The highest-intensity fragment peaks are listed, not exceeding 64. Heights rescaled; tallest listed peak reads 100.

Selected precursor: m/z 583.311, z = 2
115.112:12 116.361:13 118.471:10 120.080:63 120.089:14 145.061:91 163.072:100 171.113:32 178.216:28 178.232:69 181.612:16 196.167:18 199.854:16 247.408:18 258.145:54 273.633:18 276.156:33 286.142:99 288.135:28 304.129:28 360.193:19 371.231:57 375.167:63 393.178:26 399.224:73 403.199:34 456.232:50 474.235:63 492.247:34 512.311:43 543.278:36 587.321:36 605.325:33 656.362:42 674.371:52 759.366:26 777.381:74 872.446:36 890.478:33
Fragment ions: 120.080 immonium F, 145.061 y2-H2O+, 163.072 y2+, 171.113 internal LG, 258.145 y3-H2O+, 276.156 y3+, 286.142 internal LGD, 288.135 b3-H2O+, 371.231 y4-H2O+, 375.167 b4-H2O+, 393.178 b4+, 399.224 internal LGDI, 474.235 b5-H2O+, 492.247 b5+, 543.278 y6-H2O+, 587.321 b6-H2O+, 605.325 b6+, 656.362 y7-H2O+, 674.371 y7+, 759.366 b8-H2O+, 777.381 b8+, 872.446 b9-H2O+, 890.478 b9+
Sequences that fit:
#1 ASFSVLGDILGS (high, 99%)
PTMs: none | Theoretical neutral mass: 1164.6027 Da | From protein: Alpha-2-macroglobulin (A2M, Q7SIH1) | Observed mass: 1164.607 Da | Cleavage: one end was not made by the enzyme

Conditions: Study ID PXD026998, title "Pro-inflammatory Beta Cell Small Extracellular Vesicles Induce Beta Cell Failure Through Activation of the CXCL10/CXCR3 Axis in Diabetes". Sample source (organism): Mus musculus. Sample details: strain: MIN6; material: small extracellular vesicles from beta cells; treatment: pro-inflammatory cytokines. Enzymatic digestion was performed using trypsin. Acquisition details: instrument Orbitrap Fusion Lumos, fragmentation HCD.